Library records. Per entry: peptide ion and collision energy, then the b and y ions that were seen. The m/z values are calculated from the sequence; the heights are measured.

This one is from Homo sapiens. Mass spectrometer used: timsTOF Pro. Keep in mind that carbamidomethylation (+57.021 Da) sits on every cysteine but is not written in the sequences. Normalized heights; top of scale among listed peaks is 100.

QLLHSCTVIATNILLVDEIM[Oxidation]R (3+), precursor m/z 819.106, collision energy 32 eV
322.154 48 y2
492.293 45 b4
502.776 70 y8++
526.781 50 b9++
559.318 58 y9++
562.300 69 b10++
564.281 24 y4
612.824 52 b11++
669.845 100 b12++
679.308 45 y5
726.387 67 b13++
778.376 88 y6
782.929 29 b14++
839.471 39 b15++
889.006 47 b16++
891.460 47 y7
938.997 34 y16++
939.472 68 b8
1004.544 34 y8
1052.556 39 b9
1117.629 32 y9
1123.593 13 b10
1231.672 50 y10
1338.683 35 b12
1403.756 5 y12
1451.767 32 b13

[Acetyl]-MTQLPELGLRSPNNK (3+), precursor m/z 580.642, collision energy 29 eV
715.385 92 y6
733.410 7 y13++
742.344 54 b6
828.469 44 y7
855.428 34 b7
885.490 49 y8
912.450 29 b8
998.574 28 y9
1025.534 100 b9

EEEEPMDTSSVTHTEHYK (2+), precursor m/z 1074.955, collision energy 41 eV
310.176 89 y2
447.235 48 y3
517.178 78 b4
576.278 100 y4
677.325 79 y5
860.298 84 b7
915.432 69 y7
961.346 50 b8
1014.500 29 y8
1632.732 67 y14

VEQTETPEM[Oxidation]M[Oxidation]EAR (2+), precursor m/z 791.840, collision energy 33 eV
229.118 91 b2
357.177 100 b3
375.199 66 y3
458.225 93 b4
587.267 49 b5
688.315 76 b6
895.365 73 y7
996.412 43 y8
1125.455 68 y9
1226.503 72 y10
1354.561 70 y11

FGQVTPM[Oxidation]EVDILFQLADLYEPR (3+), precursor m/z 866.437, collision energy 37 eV
333.156 48 b3
564.278 100 y4
626.322 75 y10++
677.362 54 y5
792.389 37 y6
863.426 24 y7
976.510 23 y8
1120.498 43 b10